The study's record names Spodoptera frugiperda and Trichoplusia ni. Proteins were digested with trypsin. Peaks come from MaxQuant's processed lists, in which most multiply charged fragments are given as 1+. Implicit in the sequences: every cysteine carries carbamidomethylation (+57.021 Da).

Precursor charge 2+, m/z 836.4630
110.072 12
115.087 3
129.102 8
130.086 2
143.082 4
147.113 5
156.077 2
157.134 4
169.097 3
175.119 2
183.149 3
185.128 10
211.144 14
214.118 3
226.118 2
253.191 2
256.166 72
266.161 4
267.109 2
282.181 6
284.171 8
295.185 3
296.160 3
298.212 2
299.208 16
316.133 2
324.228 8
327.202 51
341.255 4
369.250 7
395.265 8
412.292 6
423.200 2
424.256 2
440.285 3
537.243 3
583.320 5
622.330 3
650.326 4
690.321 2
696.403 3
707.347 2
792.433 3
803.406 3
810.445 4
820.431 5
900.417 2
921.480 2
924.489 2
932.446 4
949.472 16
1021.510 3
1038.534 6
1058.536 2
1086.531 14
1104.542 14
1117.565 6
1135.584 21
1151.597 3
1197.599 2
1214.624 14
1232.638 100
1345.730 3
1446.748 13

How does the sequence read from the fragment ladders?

Precursor at m/z 836.4630 and 2+, hence neutral mass 1670.911 Da.

y series (read from the C-terminus; start 19.018, water plus a proton):
y1 147.113: +128.095 = K
y2 284.171: +137.058 = H
y(n) 583.320: +299.149 = a gap that may be L/I + W (this step gives no order)
y(n) 696.403: +113.083 = L/I
y(n) 810.445: +114.042 = N
y(n) 924.489: +114.044 = N
y(n) 1038.534: +114.045 = N
y(n) 1135.584: +97.050 = P
y(n) 1232.638: +97.054 = P
y(n) 1345.730: +113.092 = L/I
Mass difference, last y ion to MH+: 326.19 = a gap, left open

b ladder, starting at 1.007 for a proton, read from the N-terminus:
b2 143.082: +142.075 = a mass that would fit A + A
b3 256.166: +113.084 = L/I
b4 327.202: +71.036 = A
b5 440.285: +113.083 = L/I

The steps fix [gap 142.075]LALPPNNNL[gap 299.149]HK, where a mass stands for residues that they leave open. Read L as L or I.

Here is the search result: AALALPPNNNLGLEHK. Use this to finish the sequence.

AA accounts for the 142.075 gap (calc. 142.074).
GLE accounts for the 299.149 gap (calc. 299.148).
Whole peptide: calculated 1670.910 Da, measured 1670.911.

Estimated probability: 99%
Peak identities:
110.07 → imm H
115.09 → a2
129.10 → y1-H2O
130.09 → y1-NH3
143.08 → b2
147.11 → y1
157.13 → int AL-CO
183.15 → int LP-CO
185.13 → int AL
211.14 → int LP
256.17 → b3
266.16 → y2-H2O
267.11 → int EH
282.18 → int ALP
284.17 → y2
298.21 → int LAL
299.21 → a4
327.20 → b4
369.25 → int ALAL
395.27 → int LALP
412.29 → a5
423.20 → int PPNN
440.29 → b5
537.24 → int PPNNN
583.32 → y5
650.33 → int PPNNNL
696.40 → y6
792.43 → y7-H2O
810.45 → y7
924.49 → y8
1021.51 → y9-NH3
1038.53 → y9
1117.57 → y10-H2O
1135.58 → y10
1214.62 → y11-H2O
1232.64 → y11
1345.73 → y12